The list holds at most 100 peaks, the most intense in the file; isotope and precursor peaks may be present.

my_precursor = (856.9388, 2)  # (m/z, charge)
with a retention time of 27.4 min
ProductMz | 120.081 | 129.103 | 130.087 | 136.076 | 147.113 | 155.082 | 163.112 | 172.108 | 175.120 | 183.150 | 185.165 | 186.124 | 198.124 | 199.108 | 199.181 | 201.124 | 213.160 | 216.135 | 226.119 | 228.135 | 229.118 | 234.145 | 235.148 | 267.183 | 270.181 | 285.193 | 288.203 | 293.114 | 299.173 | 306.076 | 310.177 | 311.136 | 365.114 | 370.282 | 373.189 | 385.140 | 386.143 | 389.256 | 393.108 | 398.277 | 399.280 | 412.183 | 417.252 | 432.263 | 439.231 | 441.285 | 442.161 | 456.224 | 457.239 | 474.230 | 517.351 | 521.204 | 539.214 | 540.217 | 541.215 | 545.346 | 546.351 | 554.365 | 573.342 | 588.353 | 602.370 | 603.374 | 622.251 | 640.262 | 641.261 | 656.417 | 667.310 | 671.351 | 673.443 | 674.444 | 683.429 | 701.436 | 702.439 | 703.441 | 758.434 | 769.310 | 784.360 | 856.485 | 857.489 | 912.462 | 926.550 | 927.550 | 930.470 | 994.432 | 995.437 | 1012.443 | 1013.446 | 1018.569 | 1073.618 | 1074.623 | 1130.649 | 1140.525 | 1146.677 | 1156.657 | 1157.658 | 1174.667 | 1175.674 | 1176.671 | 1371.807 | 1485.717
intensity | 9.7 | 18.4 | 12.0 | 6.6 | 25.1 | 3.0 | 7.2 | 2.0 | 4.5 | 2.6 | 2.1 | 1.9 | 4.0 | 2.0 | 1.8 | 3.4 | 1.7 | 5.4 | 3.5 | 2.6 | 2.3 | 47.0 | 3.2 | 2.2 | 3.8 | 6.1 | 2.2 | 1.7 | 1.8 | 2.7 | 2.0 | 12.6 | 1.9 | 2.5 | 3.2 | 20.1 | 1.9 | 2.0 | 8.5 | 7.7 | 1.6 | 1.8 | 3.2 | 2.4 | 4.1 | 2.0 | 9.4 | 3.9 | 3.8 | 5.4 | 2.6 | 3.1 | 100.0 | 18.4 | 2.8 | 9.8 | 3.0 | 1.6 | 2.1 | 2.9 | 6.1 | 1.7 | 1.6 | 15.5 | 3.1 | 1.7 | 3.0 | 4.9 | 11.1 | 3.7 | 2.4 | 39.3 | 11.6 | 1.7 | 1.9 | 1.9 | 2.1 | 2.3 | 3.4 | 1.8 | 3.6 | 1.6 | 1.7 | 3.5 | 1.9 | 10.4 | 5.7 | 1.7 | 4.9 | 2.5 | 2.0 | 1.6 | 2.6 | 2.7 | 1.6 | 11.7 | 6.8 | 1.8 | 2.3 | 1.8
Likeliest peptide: KGVLFGVPGAFTPGC(triox)SK, 90%
Modifications: trioxidation on C15 | Chemical formula: C77H121N19O23S | Theoretical neutral mass: 1711.8603 Da | Cleavages seen: 13 of 16 | Measured neutral mass: 1711.863 Da | Order not fixed by the main ion series: K1-G2, P8-A10
Assignments:
120.081,imm F
129.103,y1-H2O
130.087,y1-NH3
147.113,y1
155.082,int. PG
185.165,int. VL-CO
186.124,b2
199.108,int. TP
213.160,int. VL
216.135,y2-H2O
226.119,int. PGA
234.145,y2
235.148,y2 iso1
267.183,b3-H2O
270.181,int. GVL
285.193,b3
306.076,int. PGC(triox)
370.282,a4
373.189,int. PGAF
385.140,y3
386.143,y3 iso1
393.108,int. PGC(triox)S
398.277,b4
399.280,b4 iso1
417.252,int. GVLF
442.161,y4
517.351,a5
521.204,y5-H2O
539.214,y5
540.217,y5 iso1
541.215,y5 iso2
545.346,b5
546.351,b5 iso1
602.370,b6
603.374,b6 iso1
622.251,y6-H2O
640.262,y6
641.261,y6 iso1
673.443,a7
674.444,a7 iso1
683.429,b7-H2O
701.436,b7
702.439,b7 iso1
703.441,b7 iso2
926.550,b10
927.550,b10 iso1
994.432,y10-H2O
995.437,y10-H2O iso1
1012.443,y10
1013.446,y10 iso1
1073.618,b11
1074.623,b11 iso1
1146.677,a12
1156.657,b12-H2O
1157.658,b12-H2O iso1
1174.667,b12
1175.674,b12 iso1
1176.671,b12 iso2

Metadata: Biological source: Homo sapiens. Sample conditions: strain: Panc-1; material: pancreatic ductal adenocarcinoma cells; treatment: pull-down with bait Flag-PAI-1; extract: anti-Flag immunoprecipitate. Proteins were proteolysed with trypsin. The peptide ions were fragmented by HCD; the mass spectrometer was Q Exactive Plus.